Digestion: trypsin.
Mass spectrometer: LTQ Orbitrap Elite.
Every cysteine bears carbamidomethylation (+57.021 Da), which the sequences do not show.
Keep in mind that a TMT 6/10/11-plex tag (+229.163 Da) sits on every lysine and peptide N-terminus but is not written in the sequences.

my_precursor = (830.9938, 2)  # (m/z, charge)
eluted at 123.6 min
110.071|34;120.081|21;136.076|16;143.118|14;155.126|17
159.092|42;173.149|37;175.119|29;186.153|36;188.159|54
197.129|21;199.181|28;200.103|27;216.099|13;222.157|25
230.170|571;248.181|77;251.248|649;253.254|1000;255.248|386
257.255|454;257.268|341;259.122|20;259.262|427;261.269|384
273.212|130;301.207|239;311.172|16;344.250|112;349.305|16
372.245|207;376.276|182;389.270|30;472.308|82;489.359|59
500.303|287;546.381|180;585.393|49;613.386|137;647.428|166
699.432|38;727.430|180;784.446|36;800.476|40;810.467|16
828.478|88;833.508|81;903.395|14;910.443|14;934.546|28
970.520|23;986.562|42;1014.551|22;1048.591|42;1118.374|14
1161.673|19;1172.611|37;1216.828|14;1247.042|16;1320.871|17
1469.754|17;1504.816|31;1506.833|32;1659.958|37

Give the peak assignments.
| m/z | ion |
|---|---|
| 230.170 | intact tag |
| 500.303 | b3 |
| 301.207 | b1 |
| 372.245 | b2 |
| 376.276 | y1 |
| 546.381 | y3 |
| 727.430 | b5 |
| 647.428 | y4 |
| 613.386 | b4 |
| 273.212 | a1 |
| 344.250 | a2 |
| 828.478 | b6 |
| 472.308 | a3 |
| 833.508 | y5 |
| 489.359 | y2 |
| 585.393 | a4 |
| 159.092 | imm W |
| 986.562 | a7 |
| 1048.591 | y7 |
| 699.432 | a5 |
| 1014.551 | b7 |
| 1161.673 | y8 |
| 810.467 | b6-H2O |

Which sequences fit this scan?
1. AAQLNTWTGLK (99%)